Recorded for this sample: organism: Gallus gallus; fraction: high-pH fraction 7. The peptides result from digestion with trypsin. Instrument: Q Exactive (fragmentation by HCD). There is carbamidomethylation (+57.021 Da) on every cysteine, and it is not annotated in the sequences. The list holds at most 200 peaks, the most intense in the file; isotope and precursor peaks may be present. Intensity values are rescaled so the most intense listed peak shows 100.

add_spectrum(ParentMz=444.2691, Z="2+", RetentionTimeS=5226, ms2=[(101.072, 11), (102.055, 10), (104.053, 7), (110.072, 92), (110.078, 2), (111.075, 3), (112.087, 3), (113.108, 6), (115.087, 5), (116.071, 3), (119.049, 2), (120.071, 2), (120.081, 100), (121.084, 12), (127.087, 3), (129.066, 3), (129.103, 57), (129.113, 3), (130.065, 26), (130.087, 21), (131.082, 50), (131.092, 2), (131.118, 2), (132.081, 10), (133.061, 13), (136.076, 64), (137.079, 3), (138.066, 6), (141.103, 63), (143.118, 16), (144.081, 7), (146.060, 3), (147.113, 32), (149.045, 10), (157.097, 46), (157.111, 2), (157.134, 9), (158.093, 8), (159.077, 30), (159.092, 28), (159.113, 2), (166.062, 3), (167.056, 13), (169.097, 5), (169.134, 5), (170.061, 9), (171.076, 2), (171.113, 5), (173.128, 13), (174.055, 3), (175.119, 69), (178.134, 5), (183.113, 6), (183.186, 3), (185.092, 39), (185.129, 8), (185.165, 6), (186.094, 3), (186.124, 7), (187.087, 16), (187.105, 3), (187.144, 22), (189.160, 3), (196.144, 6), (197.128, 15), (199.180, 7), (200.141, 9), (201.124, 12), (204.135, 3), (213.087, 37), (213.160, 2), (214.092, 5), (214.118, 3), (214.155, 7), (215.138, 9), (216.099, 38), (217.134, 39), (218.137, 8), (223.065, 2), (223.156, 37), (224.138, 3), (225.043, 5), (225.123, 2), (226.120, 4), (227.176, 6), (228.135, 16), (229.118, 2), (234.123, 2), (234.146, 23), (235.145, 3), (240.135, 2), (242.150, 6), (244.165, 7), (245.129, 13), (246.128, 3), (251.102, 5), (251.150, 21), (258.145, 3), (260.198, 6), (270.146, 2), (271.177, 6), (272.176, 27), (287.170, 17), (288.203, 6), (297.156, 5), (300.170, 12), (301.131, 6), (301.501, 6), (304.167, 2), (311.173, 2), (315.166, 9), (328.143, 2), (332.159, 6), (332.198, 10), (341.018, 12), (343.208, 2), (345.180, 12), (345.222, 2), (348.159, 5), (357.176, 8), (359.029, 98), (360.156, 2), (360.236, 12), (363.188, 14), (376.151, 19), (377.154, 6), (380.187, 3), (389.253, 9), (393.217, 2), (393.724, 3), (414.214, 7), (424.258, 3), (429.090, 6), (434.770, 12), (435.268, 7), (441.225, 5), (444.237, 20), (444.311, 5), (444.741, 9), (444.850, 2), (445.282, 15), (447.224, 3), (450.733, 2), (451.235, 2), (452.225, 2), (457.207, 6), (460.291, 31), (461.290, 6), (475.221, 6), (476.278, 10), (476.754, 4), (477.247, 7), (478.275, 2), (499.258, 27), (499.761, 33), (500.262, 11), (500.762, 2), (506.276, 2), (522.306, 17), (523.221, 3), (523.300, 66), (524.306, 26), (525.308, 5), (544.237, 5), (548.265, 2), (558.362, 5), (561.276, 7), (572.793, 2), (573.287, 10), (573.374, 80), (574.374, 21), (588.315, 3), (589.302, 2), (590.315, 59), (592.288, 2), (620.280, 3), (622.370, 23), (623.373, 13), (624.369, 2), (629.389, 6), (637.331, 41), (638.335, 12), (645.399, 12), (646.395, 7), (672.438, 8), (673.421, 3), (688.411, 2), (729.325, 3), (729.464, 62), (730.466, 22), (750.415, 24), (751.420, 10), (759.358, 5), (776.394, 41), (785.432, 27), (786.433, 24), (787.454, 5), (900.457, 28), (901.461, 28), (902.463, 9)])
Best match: SAGVLATLR (prob. 0.99)
Formula: C38H70N12O12
Calculated monoisotopic mass: 886.5236 Da
Precursor error: +0.0 ppm
Explained intensity: 18%
Bonds covered: 7 of 8
Measured neutral mass: 886.524 Da
Order not fixed by the main ion series: S1-A2
Ions assigned: 573.374 y5, 175.119 y1, 729.464 y7, 131.082 a2, 216.099 b3, 460.291 y4, 159.077 b2, 730.466 y7 isotope, 574.374 y5 isotope, 287.170 a4, 389.253 y3, 315.166 b4, 158.093 y1-NH3, 672.438 y6, 288.203 y2, 461.290 y4 isotope, 271.177 y2-NH3, 297.156 b4-H2O, 112.087 Imm-R-NH3, 129.113 Imm-R